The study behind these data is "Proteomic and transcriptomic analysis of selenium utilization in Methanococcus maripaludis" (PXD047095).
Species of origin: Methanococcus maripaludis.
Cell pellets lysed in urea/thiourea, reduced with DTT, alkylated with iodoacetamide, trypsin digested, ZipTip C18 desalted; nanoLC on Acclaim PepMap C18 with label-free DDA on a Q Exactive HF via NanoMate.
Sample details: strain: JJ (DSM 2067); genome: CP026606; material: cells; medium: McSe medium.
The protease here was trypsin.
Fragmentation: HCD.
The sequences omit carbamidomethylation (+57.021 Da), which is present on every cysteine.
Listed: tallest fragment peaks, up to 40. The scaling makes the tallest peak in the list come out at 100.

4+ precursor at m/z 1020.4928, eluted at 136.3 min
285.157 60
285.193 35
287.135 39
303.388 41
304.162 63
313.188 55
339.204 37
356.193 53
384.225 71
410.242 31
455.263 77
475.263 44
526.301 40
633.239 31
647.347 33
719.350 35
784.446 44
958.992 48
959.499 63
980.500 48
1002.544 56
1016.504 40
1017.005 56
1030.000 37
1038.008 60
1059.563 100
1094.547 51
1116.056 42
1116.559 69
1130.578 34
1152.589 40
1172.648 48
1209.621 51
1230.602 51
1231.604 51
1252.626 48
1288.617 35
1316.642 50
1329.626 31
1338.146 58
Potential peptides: {"AAVAAAASGISVCM[+15.9949]ATGNSNAGVN[+0.9840]GWYLSQLLHKEYHSR": "55%", "something else": "45%"}
Marked peaks: internal-AAAA (285.157), a4 (285.193), internal-AASG (287.135), b4 (313.188), b5 (384.225), b6 (455.263), b7 (526.301), y10-NH3^2 (647.347), y15^2 (958.992), y15^2+i (959.499), y16^2 (1016.504), y16^2+i (1017.005), y18^2 (1094.547), y21^2 (1230.602), b15-H2O (1329.626)